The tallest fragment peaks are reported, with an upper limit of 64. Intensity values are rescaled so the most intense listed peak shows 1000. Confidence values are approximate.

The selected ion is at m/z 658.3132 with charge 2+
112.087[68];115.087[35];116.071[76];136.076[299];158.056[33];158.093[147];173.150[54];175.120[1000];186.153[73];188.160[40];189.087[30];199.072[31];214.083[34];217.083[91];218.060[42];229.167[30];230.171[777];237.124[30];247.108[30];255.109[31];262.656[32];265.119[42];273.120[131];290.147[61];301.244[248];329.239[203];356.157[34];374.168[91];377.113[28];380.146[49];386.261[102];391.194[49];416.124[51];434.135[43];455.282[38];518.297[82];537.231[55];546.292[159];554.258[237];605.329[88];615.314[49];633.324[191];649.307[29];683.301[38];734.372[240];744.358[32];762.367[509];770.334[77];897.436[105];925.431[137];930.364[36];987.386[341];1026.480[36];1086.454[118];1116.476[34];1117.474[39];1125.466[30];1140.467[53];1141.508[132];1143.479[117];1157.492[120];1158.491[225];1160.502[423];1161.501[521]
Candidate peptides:
* [TMT6plex]-VGC[Carbamidomethyl]SEYTN[Deamidated]R [0.99]
Elemental formula: C51[13C]4H87N14[15N]O20S; Theoretical neutral mass: 1314.6077 Da; Explained intensity: 73%; Bond coverage: 8 of 8; Protein match: Pituitary tumor-transforming gene 1 protein-interacting protein (Pttg1ip, Q8R143); Protein's organism: Mus musculus; Order not shown by the fragments: none
Matched peaks: y(1) (175.120), tag ion (230.171), b(5) (762.367), y(8) (987.386), Y immonium (136.076), a(1) (301.244), a(5) (734.372), y(4) (554.258), b(1) (329.239), b(4) (633.324), b(3) (546.292), y(1)-NH3 (158.093), b(6) (925.431), b(8) (1141.508), y(2)-NH3 (273.120), a(6) (897.436), b(2) (386.261), SE internal (217.083), y(3)-NH3 (374.168), a(4) (605.329), a(3) (518.297), y(6) (770.334), R-NH3 immonium (112.087), y(2) (290.147), y(4)-NH3 (537.231), b(4)-H2O (615.314), SEY internal (380.146), y(3) (391.194), GC[Carbamidomethyl]SE internal (434.135), YT internal (265.119), GC[Carbamidomethyl] internal (218.060), y(5) (683.301), y(7) (930.364), b(7) (1026.480), b(5)-H2O (744.358), SE-H2O internal (199.072), YT-H2O internal (247.108), SE-CO internal (189.087), YT-CO internal (237.124), parent-H2O 2+ (649.307), C[Carbamidomethyl]SE internal (377.113)

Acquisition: Origin (species): Mus musculus. Recorded for this sample: strain: C57BL/6J; material: pancreatic islets.